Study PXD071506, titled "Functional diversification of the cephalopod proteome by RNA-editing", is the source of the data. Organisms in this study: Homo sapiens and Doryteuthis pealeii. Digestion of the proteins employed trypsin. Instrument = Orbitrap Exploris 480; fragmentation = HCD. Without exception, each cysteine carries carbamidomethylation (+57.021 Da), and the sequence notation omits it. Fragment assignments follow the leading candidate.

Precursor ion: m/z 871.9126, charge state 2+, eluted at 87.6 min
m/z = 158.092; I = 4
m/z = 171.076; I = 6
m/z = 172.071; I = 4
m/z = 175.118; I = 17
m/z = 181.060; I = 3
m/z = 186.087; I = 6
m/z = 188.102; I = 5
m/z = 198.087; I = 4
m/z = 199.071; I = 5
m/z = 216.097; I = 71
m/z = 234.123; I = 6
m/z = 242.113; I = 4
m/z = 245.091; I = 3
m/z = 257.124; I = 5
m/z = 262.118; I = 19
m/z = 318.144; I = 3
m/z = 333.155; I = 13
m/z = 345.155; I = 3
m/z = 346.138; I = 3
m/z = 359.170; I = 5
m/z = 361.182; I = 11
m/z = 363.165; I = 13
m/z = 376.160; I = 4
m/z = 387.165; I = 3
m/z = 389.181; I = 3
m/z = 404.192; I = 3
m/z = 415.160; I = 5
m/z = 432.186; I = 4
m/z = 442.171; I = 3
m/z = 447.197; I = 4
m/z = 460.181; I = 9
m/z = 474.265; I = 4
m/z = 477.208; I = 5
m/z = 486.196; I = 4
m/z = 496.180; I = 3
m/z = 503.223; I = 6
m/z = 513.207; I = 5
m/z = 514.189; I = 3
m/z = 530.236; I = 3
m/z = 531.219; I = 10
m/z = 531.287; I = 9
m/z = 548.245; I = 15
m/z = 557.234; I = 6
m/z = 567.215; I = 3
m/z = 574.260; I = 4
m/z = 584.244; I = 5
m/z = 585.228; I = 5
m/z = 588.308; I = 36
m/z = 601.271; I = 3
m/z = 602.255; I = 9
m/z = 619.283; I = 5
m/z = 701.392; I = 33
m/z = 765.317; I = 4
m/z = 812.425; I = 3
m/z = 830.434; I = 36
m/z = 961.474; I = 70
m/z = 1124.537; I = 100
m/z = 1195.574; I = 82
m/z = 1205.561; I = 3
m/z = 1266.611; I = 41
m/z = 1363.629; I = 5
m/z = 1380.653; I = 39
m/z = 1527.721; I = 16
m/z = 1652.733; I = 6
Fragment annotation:
| m/z | ion |
|---|---|
| 158.092 | y1-NH3 |
| 175.118 | y1 |
| 186.087 | int NA |
| 188.102 | a2 |
| 198.087 | b2-H2O |
| 199.071 | b2-NH3 |
| 216.097 | b2 |
| 234.123 | int NF-CO |
| 257.124 | int NAA |
| 262.118 | int NF |
| 333.155 | int FNA |
| 345.155 | b3-H2O |
| 346.138 | b3-NH3 |
| 361.182 | y3 |
| 363.165 | b3 |
| 376.160 | int NFN |
| 404.192 | int FNAA |
| 447.197 | int NFNA |
| 460.181 | b4-NH3 |
| 474.265 | y4 |
| 477.208 | b4 |
| 530.236 | b5-H2O |
| 531.219 | b5-NH3 |
| 531.287 | y5 |
| 548.245 | b5 |
| 588.308 | y6 |
| 601.271 | b6-H2O |
| 602.255 | b6-NH3 |
| 619.283 | b6 |
| 701.392 | y7 |
| 765.317 | b7-NH3 |
| 812.425 | y8-H2O |
| 830.434 | y8 |
| 961.474 | y9 |
| 1124.537 | y10 |
| 1195.574 | y11 |
| 1266.611 | y12 |
| 1363.629 | y13-NH3 |
| 1380.653 | y13 |
| 1527.721 | y14 |
Sequence: TNFNAAYMELGGLGER (confidence 99%)
Backbone bonds with an ion: 13 of 15
Protein match: Sodium/potassium-transporting ATPase subunit alpha (A4LAB2)
Protein positions: 541-556
Neutral mass: 1741.811 Da